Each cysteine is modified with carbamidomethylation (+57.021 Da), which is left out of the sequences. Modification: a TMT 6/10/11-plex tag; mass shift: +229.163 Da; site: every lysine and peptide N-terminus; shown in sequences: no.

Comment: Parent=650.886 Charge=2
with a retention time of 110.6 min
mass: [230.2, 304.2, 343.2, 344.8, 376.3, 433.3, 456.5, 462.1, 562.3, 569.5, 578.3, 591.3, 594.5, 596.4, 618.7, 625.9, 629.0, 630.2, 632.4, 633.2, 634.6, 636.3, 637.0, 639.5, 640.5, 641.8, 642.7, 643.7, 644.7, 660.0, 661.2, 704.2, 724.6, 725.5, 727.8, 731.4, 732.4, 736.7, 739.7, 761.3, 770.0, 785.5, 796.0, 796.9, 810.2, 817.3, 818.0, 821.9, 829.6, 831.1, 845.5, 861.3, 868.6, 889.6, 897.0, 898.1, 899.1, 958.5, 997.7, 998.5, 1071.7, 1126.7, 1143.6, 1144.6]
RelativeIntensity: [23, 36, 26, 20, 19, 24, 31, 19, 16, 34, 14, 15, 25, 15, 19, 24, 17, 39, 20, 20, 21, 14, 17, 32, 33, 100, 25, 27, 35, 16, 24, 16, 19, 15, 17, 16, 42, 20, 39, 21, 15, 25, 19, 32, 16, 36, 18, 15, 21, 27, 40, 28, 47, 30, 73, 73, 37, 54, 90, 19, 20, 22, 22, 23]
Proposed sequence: LLIAVEEER (confident)
Mods: only the fixed ones
Elemental formula: C55[13C]4H102N13[15N]O18
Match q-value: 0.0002
Protein: Rho GTPase-activating protein 42 (ARHGAP42, A6NI28)
Organism: Homo sapiens
Neutral mass: 1299.757 Da
Explained peaks: y2 (304.2), y3 (433.3), y4 (562.3), y6 (732.4), y7 (845.5), y8 (958.5), b1 (343.2), b2 (456.5), b3 (569.5), b4 (640.5), b5 (739.7), b6 (868.6), b7 (997.7), b8 (1126.7), precursor-H2O^2 (641.8), b7 13C (998.5)

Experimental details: Sampled organism(s): Homo sapiens. The peptides result from digestion with trypsin. Run on Orbitrap Fusion Lumos, fragmented with CID. Fragment tolerance: 0.5 m/z.